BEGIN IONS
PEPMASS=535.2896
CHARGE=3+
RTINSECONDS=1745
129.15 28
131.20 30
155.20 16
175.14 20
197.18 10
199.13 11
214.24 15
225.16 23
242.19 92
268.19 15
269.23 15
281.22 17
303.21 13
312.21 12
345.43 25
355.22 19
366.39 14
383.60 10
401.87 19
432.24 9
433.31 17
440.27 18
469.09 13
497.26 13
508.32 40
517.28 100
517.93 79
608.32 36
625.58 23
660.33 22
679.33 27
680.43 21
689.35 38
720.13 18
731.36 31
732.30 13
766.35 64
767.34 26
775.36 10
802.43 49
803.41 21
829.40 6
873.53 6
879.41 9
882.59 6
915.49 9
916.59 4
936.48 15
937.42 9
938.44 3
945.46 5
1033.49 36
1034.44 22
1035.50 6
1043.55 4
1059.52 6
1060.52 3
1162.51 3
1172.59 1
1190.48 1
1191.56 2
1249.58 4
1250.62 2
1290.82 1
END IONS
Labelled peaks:
  175.14 y1
  303.21 y2
  440.27 y3
  608.32 y5
  679.33 y6
  766.35 y7
  383.60 y7(2+)
  879.41 y8
  936.48 y9
  469.09 y9(2+)
  1033.49 y10
  517.28 y10(2+)
  345.43 y10(3+)
  1162.51 y11
  1249.58 y12
  625.58 y12(2+)
  242.19 b2
  355.22 b3
  508.32 y10-H2O(2+)
  225.16 b2-NH3
  214.24 a2
  767.34 y7 13C
  937.42 y9 13C
  1034.44 y10 13C
  1250.62 y12 13C
Peptide: LQISEPGLSAAPHQR
Confidence: 99%
Modified residues: none
Bonds covered: 12 of 14
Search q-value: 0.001
Precursor neutral mass: 1602.847 Da
Peptide ends: one end was not made by the enzyme
Residues the ladder does not order: L1-Q2, A11-P12

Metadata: Proteolysis: trypsin. Fragment spectra were generated by HCD and measured on Orbitrap Fusion. Fragment masses are of low resolution, good to about 0.5 m/z.